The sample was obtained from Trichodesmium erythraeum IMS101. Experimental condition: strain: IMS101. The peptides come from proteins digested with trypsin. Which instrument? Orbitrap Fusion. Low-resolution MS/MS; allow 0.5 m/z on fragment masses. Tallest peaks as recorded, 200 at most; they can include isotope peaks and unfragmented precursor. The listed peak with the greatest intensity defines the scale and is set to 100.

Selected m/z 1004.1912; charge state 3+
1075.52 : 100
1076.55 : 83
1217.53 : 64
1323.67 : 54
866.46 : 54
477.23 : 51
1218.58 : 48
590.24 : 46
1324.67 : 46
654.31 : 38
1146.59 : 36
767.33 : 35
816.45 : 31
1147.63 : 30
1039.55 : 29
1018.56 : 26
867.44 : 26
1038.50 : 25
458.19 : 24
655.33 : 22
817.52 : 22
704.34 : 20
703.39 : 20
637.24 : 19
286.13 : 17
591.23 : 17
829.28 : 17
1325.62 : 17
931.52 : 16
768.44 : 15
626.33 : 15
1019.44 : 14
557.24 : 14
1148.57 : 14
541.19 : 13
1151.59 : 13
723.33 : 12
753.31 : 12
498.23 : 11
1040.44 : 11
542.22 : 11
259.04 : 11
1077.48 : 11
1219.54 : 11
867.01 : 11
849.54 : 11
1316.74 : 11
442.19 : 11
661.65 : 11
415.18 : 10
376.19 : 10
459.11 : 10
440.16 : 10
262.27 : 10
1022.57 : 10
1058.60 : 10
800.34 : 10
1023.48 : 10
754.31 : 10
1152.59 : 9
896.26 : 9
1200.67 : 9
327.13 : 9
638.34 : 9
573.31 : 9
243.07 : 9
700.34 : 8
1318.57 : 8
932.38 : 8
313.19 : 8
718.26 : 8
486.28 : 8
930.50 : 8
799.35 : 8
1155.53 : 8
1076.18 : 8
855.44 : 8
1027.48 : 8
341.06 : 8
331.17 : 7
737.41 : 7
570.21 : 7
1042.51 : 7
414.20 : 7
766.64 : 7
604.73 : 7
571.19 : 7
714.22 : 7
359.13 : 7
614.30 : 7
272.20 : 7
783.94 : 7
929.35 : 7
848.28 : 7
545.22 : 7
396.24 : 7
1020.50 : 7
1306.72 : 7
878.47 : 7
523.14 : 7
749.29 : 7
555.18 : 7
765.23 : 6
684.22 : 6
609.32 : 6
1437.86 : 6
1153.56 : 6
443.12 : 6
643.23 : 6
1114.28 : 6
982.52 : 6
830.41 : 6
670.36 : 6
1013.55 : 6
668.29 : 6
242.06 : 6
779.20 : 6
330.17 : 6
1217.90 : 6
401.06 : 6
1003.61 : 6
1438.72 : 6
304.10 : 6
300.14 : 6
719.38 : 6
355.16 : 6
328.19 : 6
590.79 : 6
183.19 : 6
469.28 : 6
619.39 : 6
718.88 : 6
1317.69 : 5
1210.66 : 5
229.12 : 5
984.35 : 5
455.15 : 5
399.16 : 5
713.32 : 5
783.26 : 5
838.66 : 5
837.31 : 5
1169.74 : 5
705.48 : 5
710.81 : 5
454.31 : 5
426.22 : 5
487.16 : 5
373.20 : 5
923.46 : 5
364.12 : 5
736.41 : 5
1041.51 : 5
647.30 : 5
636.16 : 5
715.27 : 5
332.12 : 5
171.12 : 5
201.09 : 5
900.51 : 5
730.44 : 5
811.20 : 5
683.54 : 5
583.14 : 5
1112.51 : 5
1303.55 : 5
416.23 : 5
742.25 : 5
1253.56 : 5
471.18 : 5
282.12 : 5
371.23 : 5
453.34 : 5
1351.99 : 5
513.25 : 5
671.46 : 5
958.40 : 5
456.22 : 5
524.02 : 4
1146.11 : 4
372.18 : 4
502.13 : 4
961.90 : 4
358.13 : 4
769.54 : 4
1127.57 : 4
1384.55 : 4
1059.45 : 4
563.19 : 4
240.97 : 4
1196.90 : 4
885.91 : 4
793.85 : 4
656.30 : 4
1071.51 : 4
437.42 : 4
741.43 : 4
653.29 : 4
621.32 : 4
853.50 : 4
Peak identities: 376.19 -> y3+ +NSR, 477.23 -> y4+ +T, 590.24 -> y5+ +I, 703.39 -> y6+ +L, 816.45 -> y7+ +L, 931.52 -> y8+ +D, 1018.56 -> y9+ +S, 1075.52 -> y10+ +G, 1146.59 -> y11+ +A, 1217.53 -> y12+ +A, 1316.74 -> y13+ +V, 723.33 -> y14++ +E, 555.18 -> b5+, 654.31 -> b6+ +V, 767.33 -> b7+ +I, 866.46 -> b8+ +V, 923.46 -> b9+ +G, 1038.50 -> b10+ +D, 1151.59 -> b11+ +L, 1323.67 -> b13+ +GD, 637.24 -> b6-NH3+, 626.33 -> a6+, 638.34 -> b6-NH3+ iso1, 655.33 -> b6+ iso1, 768.44 -> b7+ iso1, 932.38 -> y8+ iso1, 1019.44 -> y9+ iso1, 1147.63 -> y11+ iso1, 1152.59 -> b11+ iso1, 1317.69 -> y13+ iso1, 1324.67 -> b13+ iso1
Best match: LPTENVIVGDLGDLEEVAAGSDLLITNSR (prob. 99%)
Chemical formula: C129H216N34O48; Monoisotopic mass: 3009.5506 Da; Mass error: +0.4 ppm; Intensity explained: 38%; Cleavages seen: 20 of 28; Order taken from the database: L1-N5, G12-D13, L14-E15, N27-R29